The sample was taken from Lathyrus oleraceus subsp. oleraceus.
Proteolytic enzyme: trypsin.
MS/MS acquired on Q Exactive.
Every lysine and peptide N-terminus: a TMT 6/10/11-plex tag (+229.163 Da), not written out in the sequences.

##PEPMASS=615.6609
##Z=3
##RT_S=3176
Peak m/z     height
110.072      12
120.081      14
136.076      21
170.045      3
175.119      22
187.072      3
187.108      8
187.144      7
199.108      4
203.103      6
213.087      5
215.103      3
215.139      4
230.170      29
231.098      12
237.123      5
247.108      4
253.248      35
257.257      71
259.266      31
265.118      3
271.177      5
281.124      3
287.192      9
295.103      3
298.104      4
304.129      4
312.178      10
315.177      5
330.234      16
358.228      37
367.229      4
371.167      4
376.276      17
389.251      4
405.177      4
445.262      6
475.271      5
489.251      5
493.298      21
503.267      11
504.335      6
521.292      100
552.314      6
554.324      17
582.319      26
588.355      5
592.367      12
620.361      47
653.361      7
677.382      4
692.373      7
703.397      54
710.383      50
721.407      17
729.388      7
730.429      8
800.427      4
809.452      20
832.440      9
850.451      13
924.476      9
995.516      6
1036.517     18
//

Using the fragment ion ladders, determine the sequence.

With a charge of 3+, the precursor at m/z 615.6609 amounts to 1843.961 Da as a neutral molecule.

y ladder, starting at 19.018 for water plus a proton, read from the C-terminus:
y1 175.119: +156.101 = R
y3 389.251: +214.132 = a gap that could be L/I + T
y4 552.314: +163.063 = Y
y5 653.361: +101.047 = T
y6 710.383: +57.022 = G
y7 809.452: +99.069 = V
y8 924.476: +115.024 = D
y9 995.516: +71.040 = A
MH+ exceeds the last y ion by 849.45, corresponding to a gap of unknown composition

b-ion series, N-terminus onward, starting at 1.007 (a proton):
b1 287.192: +286.185 = G with the terminal +229.16
b2 358.228: +71.036 = A
b3 521.292: +163.064 = Y
b4 620.361: +99.069 = V
b5 721.407: +101.046 = T
b6 850.451: +129.044 = E
b(n) 1036.517: +186.066 = a gap that could be W, or A + D, or E + G

These steps get as far as GAYVTEADVGTY<gap 214.132>R, leaving the gaps open.

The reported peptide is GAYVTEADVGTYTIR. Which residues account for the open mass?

Gap 214.132 -> TI (214.132)
Its calculated mass is 1843.952 Da, and the precursor gives 1843.961.

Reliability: 0.99
Annotation: 136.076 = Imm-Y, 175.119 = y1+, 187.072 = int. AD, 187.108 = int. DV-CO, 187.144 = int. TI-CO, 203.103 = int. TE-CO, 213.087 = int. TE-H2O, 215.103 = int. DV, 215.139 = int. TI, 230.170 = tag ion, 231.098 = int. TE, 237.123 = int. TY-CO, 247.108 = int. TY-H2O, 265.118 = int. TY, 271.177 = y2-NH3+, 287.192 = b1+, 330.234 = a2+, 358.228 = b2+, 389.251 = y3+, 489.251 = y9-H2O++, 493.298 = a3+, 521.292 = b3+, 552.314 = y4+, 592.367 = a4+, 620.361 = b4+, 653.361 = y5+, 692.373 = y6-H2O+, 703.397 = b5-H2O+, 710.383 = y6+, 721.407 = b5+, 809.452 = y7+, 832.440 = b6-H2O+, 850.451 = b6+, 924.476 = y8+, 995.516 = y9+, 1036.517 = b8+